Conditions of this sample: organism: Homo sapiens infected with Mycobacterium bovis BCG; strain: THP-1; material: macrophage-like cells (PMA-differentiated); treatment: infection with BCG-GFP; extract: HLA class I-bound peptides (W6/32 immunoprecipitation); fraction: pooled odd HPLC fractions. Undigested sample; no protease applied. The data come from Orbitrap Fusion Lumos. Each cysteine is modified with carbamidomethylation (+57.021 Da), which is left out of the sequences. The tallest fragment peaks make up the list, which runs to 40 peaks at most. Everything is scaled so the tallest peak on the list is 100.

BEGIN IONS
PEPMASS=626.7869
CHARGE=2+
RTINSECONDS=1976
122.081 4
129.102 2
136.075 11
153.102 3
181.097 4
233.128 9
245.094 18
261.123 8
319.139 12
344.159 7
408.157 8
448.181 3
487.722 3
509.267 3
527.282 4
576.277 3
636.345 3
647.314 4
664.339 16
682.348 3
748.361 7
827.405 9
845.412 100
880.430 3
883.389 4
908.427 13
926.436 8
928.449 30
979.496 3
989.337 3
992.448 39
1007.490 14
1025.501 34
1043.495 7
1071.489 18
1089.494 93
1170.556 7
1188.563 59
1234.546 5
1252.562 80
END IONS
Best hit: YPM(+15.99)PTAKEHY - confident, 99%
Mods: oxidation on M3; Cleavages seen: 9 of 9; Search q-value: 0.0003; From protein: Ankyrin repeat domain-containing protein 17 (ANKRD17, O75179)
Explained peaks:
immonium Y	136.075
a2	233.128
int(PM(+15.99))	245.094
b2	261.123
y2	319.139
b3-CH4SO	344.159
b3	408.157
y3	448.181
y8-H2O²⁺	487.722
int(PTAKE)	527.282
y4	576.277
y5	647.314
int(PTAKEH)	664.339
y6	748.361
y7-H2O	827.405
y7	845.412
y8-CH4SO	928.449
y8	992.448
b9-CH4SO	1007.490
y9-CH4SO	1025.501
a9	1043.495
b9	1071.489
y9	1089.494
precursor	1252.562